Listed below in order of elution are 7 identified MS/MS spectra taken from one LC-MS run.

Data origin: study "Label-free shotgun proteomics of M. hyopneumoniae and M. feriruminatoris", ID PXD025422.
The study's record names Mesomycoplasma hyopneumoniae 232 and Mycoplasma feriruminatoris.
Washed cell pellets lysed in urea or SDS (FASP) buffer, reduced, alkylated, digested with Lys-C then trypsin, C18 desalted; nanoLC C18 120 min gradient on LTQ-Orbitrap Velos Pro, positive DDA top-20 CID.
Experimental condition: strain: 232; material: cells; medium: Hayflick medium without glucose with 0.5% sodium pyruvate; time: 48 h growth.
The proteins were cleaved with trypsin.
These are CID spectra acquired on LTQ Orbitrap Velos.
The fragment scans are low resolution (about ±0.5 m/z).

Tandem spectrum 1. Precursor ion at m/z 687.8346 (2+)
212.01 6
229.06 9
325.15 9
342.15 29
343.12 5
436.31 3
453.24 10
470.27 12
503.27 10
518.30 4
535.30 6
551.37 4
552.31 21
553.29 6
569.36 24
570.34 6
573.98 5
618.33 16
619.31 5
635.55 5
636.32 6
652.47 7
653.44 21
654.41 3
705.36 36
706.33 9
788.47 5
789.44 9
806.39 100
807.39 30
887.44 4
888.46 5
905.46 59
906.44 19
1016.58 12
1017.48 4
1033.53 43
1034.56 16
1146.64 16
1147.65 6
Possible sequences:
1) NNLQVTSDNQNK (confidence 99%)
Matched intensity: 95%
Annotation: {"212.01": "b2-NH3+", "229.06": "b2+", "325.15": "b3-NH3+", "342.15": "b3+", "453.24": "b4-NH3+", "470.27": "b4+", "503.27": "y4+", "551.37": "b5-H2O+", "552.31": "b5-NH3+", "553.29": "b5-NH3+ 13C", "569.36": "b5+", "570.34": "b5+ 13C", "573.98": "y10++", "618.33": "y5+", "619.31": "y5+ 13C", "652.47": "b6-H2O+", "653.44": "b6-NH3+", "654.41": "b6-NH3+ 13C", "705.36": "y6+", "706.33": "y6+ 13C", "788.47": "y7-H2O+", "789.44": "y7-NH3+", "806.39": "y7+", "807.39": "y7+ 13C", "887.44": "y8-H2O+", "888.46": "y8-NH3+", "905.46": "y8+", "906.44": "y8+ 13C", "1016.58": "y9-NH3+", "1017.48": "y9-NH3+ 13C", "1033.53": "y9+", "1034.56": "y9+ 13C", "1146.64": "y10+", "1147.65": "y10+ 13C"}

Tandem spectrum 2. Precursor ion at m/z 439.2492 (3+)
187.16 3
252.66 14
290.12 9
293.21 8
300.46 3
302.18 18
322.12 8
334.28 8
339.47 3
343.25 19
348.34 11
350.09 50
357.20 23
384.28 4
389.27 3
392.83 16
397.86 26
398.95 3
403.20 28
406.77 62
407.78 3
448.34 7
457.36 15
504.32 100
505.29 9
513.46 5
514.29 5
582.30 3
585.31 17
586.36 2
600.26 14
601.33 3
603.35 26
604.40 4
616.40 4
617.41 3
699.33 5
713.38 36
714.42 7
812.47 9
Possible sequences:
1) LRQDSLVTIDR (confidence 99%)
Matched intensity: 76%
Annotation: {"252.66": "y4++", "290.12": "y2+", "293.21": "y5-H2O++", "302.18": "y5++", "348.34": "b6-H2O++", "357.20": "b6++", "397.86": "b7-H2O++", "403.20": "y3+", "406.77": "b7++", "448.34": "b8-H2O++", "457.36": "b8++", "504.32": "y4+", "505.29": "y4+ 13C", "582.30": "b5-H2O+", "585.31": "y5-H2O+", "586.36": "y5-H2O+ 13C", "600.26": "b5+", "601.33": "b5+ 13C", "603.35": "y5+", "604.40": "y5+ 13C", "713.38": "b6+", "714.42": "b6+ 13C", "812.47": "b7+"}

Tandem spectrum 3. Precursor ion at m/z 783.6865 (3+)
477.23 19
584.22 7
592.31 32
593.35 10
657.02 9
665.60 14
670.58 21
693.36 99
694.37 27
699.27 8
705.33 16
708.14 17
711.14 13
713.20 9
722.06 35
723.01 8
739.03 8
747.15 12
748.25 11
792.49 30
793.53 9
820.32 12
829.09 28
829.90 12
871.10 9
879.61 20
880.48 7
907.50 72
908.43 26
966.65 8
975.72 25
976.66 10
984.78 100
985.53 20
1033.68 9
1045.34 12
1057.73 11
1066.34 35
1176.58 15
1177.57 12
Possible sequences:
1) FAYPSDHFYSNLDVTDQSSR (confidence 90%)
Matched intensity: 67%
Annotation: {"477.23": "y4+", "592.31": "y5+", "593.35": "y5+ 13C", "657.02": "y17+++ or b11-NH3++", "665.60": "b11++", "693.36": "y6+", "694.37": "y6+ 13C", "711.14": "y18+++", "722.06": "b12++", "792.49": "y7+", "793.53": "y7+ 13C", "829.09": "b14++", "879.61": "b15++", "907.50": "y8+", "908.43": "y8+ 13C", "984.78": "y17++", "1066.34": "y18++"}

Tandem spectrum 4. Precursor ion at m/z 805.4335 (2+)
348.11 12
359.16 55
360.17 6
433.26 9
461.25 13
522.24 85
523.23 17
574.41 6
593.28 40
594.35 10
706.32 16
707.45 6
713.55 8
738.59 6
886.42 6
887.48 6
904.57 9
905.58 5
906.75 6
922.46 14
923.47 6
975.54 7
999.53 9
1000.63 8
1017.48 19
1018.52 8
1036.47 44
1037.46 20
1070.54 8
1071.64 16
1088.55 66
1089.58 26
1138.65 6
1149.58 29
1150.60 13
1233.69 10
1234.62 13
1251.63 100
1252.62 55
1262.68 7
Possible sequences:
1) IAYIINESLAYPSR (confidence 99%)
Matched intensity: 96%
Annotation: {"348.11": "b3+", "359.16": "y3+", "360.17": "y3+ 13C", "433.26": "a4+", "461.25": "b4+", "522.24": "y4+", "523.23": "y4+ 13C", "574.41": "b5+", "593.28": "y5+", "594.35": "y5+ 13C", "706.32": "y6+", "707.45": "y6+ 13C", "713.55": "y12++", "886.42": "b8-H2O+", "887.48": "b8-NH3+", "904.57": "b8+", "905.58": "b8+ 13C", "922.46": "y8+", "923.47": "y8+ 13C", "999.53": "b9-H2O+", "1017.48": "b9+", "1018.52": "b9+ 13C", "1036.47": "y9+", "1037.46": "y9+ 13C", "1070.54": "b10-H2O+", "1071.64": "b10-NH3+", "1088.55": "b10+", "1089.58": "b10+ 13C", "1149.58": "y10+", "1150.60": "y10+ 13C", "1233.69": "b11-H2O+", "1234.62": "b11-NH3+", "1251.63": "b11+", "1252.62": "b11+ 13C", "1262.68": "y11+"}

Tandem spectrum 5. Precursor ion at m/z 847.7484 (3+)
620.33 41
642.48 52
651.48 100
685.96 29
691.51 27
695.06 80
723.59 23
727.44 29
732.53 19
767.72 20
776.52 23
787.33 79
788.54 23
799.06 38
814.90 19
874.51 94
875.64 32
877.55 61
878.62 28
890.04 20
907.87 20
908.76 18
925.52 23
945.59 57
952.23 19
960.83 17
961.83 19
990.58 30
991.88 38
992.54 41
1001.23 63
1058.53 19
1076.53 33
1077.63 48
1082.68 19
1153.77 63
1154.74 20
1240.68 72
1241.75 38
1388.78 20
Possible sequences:
1) EGQLIWNQLASPQMASPETSPEK (confidence 90%)
Matched intensity: 60%
Annotation: {"651.48": "y12++", "685.96": "y13-H2O++", "695.06": "y13++", "727.44": "b6+", "787.33": "y7+ or y15++", "799.06": "b14++", "874.51": "y8+", "875.64": "y8+ 13C", "907.87": "y17++", "945.59": "y9+", "1001.23": "y18++", "1058.53": "y10-H2O+", "1076.53": "y10+", "1082.68": "b9+", "1153.77": "b10+", "1154.74": "b10+ 13C", "1240.68": "b11+", "1241.75": "b11+ 13C", "1388.78": "y13+"}

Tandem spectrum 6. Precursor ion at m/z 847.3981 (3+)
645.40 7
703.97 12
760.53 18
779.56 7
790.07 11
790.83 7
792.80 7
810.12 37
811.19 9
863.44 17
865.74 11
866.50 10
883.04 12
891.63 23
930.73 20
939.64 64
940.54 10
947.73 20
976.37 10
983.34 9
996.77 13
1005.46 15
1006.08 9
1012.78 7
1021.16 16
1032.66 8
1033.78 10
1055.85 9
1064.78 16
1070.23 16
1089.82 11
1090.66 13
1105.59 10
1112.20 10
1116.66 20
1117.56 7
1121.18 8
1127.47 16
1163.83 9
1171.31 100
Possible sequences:
1) AVEISYFPNEWVELDQENTEK (confidence 90%)
Matched intensity: 35%
Annotation: {"645.40": "b6-H2O+", "760.53": "y12++", "810.12": "b7+", "811.19": "b7+ 13C", "863.44": "y7+", "865.74": "y14++", "939.64": "y15++", "976.37": "y8+", "1021.16": "y16++", "1064.78": "y17++", "1105.59": "y9+", "1121.18": "y18++"}

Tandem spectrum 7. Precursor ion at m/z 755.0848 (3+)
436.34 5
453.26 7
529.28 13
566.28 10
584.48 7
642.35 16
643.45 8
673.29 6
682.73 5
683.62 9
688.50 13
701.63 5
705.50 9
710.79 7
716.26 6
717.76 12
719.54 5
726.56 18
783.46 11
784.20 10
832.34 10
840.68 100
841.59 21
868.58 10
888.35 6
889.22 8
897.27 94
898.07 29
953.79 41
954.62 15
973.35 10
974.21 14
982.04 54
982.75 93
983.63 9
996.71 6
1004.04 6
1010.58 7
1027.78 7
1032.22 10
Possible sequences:
1) GGSVGLLNNLENVQIILSAHSK (confidence 90%)
Matched intensity: 54%
Annotation: {"453.26": "b6-H2O+", "529.28": "y5+", "566.28": "b7-H2O+", "584.48": "b7+", "642.35": "y6+", "643.45": "y6+ 13C", "726.56": "y13++", "783.46": "y14++", "840.68": "y15++", "868.58": "y8+", "897.27": "y16++", "953.79": "y17++", "982.04": "y18++", "996.71": "y9+"}